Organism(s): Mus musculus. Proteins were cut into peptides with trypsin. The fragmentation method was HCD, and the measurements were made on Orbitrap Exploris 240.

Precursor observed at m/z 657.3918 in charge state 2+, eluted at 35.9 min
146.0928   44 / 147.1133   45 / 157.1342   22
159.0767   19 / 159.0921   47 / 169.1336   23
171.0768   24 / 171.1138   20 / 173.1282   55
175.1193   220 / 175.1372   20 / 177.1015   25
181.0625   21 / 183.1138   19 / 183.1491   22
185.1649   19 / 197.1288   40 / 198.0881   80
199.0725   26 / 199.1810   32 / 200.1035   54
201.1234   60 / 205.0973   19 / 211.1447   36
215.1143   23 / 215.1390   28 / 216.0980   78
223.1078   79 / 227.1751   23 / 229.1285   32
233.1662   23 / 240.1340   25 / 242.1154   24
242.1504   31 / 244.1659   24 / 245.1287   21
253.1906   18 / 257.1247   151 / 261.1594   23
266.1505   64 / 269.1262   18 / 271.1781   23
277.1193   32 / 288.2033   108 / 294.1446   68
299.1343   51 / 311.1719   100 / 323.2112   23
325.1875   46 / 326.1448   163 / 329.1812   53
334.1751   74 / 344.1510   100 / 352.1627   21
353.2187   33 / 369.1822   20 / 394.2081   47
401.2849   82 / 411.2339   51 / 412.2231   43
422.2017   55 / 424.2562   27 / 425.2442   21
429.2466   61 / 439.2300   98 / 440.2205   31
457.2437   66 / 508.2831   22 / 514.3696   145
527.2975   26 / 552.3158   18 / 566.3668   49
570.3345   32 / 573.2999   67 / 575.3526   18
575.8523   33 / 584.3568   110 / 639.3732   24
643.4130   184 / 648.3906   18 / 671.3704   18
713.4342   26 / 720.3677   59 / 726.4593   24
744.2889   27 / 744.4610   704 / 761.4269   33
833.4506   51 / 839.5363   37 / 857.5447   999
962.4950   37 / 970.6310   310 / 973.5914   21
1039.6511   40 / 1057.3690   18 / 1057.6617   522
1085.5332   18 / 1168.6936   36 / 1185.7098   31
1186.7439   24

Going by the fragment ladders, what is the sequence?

Given a precursor m/z of 657.3918 and a charge of 2+, the neutral mass equals 1312.769 Da.

Start at 19.018 (water plus a proton) and follow the y series from the C-terminus:
y1 175.1193: +156.1015 = R
y2 288.2033: +113.0840 = L/I
y3 401.2849: +113.0816 = L/I
y4 514.3696: +113.0847 = L/I
y5 643.4130: +129.0434 = E
y6 744.4610: +101.0480 = T
y7 857.5447: +113.0837 = L/I
y8 970.6310: +113.0863 = L/I
y9 1057.6617: +87.0307 = S
y10 1185.7098: +128.0481 = Q
Subtracting the last y ion from MH+: 128.07 = a gap that may be Q, or A + G (this step gives no order)

b series from the N-terminal end, starting value H+ (1.007):
b(n) 257.1247: +256.1174 = a gap consistent with Q + Q
b(n) 344.1510: +87.0263 = S
b(n) 457.2437: +113.0927 = L/I
b(n) 671.3704: +214.1267 = a gap that may be L/I + T (this step gives no order)

Putting the steps together: {128.07}QSLLTELLLR. This is not a full sequence. Any L could be I.

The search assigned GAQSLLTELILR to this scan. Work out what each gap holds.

128.07 = GA (calculated 128.059)
Peptide mass: 1312.771 Da (calculated).

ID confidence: very strong
Fragment ions: y1 175.1193, y2 288.2033, y3 401.2849, y4 514.3696, y5 643.4130, y6 744.4610, y7 857.5447, y8 970.6310, y9 1057.6617, y10 1185.7098, b3 257.1247, b4 344.1510, b5 457.2437, b7 671.3704, y2-NH3 271.1781, y6-H2O 726.4593, y7-H2O 839.5363, y9-H2O 1039.6511, y10-NH3 1168.6936, y10-H2O++ 584.3568, b4-H2O 326.1448, b5-H2O 439.2300, b5-NH3 440.2205, b6-H2O 552.3158, a3 229.1285, a5 429.2466, prec-H2O++ 648.3906, SL-CO internal 173.1282, SL-H2O internal 183.1138, LT-H2O internal 197.1288, QS-H2O internal 198.0881, LL-CO internal 199.1810, AQ internal 200.1035, SL internal 201.1234, LT internal 215.1390, QS internal 216.0980, LL internal 227.1751, QSL-H2O internal 311.1719, QSL internal 329.1812